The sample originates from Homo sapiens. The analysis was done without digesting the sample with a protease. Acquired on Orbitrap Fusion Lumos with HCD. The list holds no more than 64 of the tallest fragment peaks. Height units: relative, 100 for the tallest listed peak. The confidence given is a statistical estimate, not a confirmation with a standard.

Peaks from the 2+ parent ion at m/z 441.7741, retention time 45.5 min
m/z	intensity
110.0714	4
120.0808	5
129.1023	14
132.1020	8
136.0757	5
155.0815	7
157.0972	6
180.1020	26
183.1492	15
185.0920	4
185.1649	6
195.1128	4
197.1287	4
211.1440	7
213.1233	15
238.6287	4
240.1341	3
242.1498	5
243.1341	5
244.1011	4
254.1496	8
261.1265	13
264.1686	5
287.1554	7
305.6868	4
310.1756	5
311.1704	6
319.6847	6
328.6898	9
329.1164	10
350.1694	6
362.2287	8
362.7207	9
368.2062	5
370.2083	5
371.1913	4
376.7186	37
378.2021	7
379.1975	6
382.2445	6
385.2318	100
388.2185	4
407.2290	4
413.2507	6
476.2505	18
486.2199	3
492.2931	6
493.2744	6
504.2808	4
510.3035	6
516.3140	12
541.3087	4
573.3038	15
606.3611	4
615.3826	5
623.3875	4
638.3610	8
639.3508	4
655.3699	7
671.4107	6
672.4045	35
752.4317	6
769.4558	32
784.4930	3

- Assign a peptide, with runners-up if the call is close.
  LPGVKQQL
P(correct): 0.99

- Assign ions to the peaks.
  internal GV-CO at 129.1023 | y1 at 132.1020 | internal PG at 155.0815 | internal GV at 157.0972 | a2 at 183.1492 | b2 at 211.1440 | y2-H2O at 242.1498 | y2-NH3 at 243.1341 | internal PGV at 254.1496 | y3-H2O at 370.2083 | y3-NH3 at 371.1913 | y7-NH3++ at 376.7186 | internal PGVK at 382.2445 | y7++ at 385.2318 | y3 at 388.2185 | internal GVKQ at 413.2507 | internal PGVKQ at 510.3035 | y4 at 516.3140 | b6-NH3 at 606.3611 | y5 at 615.3826 | b6 at 623.3875 | internal PGVKQQ at 638.3610 | y6 at 672.4045 | y7-NH3 at 752.4317 | y7 at 769.4558

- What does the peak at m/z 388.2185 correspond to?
  Assignment for m/z 388.2185: y3, i.e. the last 3 residues (QQL), charge 1+.